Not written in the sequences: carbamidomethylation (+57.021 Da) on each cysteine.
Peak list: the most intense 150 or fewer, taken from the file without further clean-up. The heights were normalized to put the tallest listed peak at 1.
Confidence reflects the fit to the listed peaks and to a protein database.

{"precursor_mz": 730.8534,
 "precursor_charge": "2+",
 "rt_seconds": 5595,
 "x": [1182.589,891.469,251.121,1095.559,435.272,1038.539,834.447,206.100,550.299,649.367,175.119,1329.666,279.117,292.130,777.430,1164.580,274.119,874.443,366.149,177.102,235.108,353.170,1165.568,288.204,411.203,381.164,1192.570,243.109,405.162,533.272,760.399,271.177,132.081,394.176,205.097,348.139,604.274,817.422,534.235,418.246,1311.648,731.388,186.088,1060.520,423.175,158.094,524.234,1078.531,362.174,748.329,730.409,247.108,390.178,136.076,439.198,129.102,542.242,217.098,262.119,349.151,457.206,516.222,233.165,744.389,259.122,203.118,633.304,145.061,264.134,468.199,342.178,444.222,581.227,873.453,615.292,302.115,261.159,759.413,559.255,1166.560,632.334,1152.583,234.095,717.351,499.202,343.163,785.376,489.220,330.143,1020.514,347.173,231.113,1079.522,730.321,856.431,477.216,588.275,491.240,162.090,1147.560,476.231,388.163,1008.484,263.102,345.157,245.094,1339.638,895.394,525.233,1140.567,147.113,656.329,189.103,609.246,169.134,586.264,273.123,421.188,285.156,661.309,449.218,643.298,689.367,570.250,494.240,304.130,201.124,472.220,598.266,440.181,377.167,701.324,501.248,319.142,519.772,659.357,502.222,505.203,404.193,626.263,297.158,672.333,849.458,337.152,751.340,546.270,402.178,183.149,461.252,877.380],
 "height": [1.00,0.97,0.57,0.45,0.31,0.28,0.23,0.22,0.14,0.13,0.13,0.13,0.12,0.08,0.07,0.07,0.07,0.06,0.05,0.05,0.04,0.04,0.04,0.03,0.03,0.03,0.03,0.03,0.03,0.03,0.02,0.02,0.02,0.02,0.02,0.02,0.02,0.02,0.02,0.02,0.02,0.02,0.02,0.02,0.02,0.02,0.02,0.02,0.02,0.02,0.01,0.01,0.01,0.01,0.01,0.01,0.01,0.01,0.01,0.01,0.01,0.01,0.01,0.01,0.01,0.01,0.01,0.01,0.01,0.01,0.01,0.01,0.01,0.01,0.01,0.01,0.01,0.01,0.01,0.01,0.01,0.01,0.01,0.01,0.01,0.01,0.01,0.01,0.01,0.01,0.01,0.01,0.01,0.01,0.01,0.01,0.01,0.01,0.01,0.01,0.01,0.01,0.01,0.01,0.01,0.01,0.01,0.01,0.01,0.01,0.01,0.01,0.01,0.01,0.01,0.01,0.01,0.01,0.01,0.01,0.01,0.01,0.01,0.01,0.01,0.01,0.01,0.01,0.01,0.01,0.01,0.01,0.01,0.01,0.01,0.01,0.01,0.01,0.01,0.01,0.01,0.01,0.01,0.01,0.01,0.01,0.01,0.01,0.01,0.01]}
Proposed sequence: MFSGFGGQVDFIR
Confidence: 99%
Molecular formula: C67H97N17O18S
Calculated monoisotopic mass: 1459.6918 Da
Bonds covered: 12 of 12
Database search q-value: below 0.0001
Measured neutral mass: 1459.692 Da
Order not fixed by the main ion series: none
Fragment matches:
ion	m/z
y11	1182.59
y8	891.47
a2	251.12
y10	1095.56
y3	435.27
y9	1038.54
y7	834.45
y4	550.30
y5	649.37
y1	175.12
y12	1329.67
b2	279.12
FSG internal	292.13
y6	777.43
y11-H2O	1164.58
FSG-H2O internal	274.12
y8-NH3	874.44
b3	366.15
GF-CO internal	177.10
FS internal	235.11
y11-NH3	1165.57
y2	288.20
GGQ internal	243.11
b4-H2O	405.16
y4-NH3	533.27
y6-NH3	760.40
y2-NH3	271.18
GF internal	205.10
b3-H2O	348.14
y7-NH3	817.42
y3-NH3	418.25
y12-H2O	1311.65
GQ internal	186.09
b4	423.18
y1-NH3	158.09
y10-NH3	1078.53
VDF internal	362.17
FGGQ internal	390.18
FSGF internal	439.20
FS-H2O internal	217.10
GFG internal	262.12
SGFG internal	349.15
FI-CO internal	233.17
SG internal	145.06
GGQV internal	342.18
y8-H2O	873.45
FI internal	261.16
y6-H2O	759.41
QVD internal	343.16
DF internal	263.10
y12-H2O++	656.33
b6-H2O	609.25
GQV internal	285.16
GFGG internal	319.14
y9++	519.77

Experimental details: Experimental condition: organism: Cuerna striata; material: spermatostyles (pooled from several males); extract: SDS-PAGE gel slice, in-gel tryptic digest; fraction: gel slice 2. The digesting enzyme was trypsin. Which instrument? Orbitrap Fusion Lumos.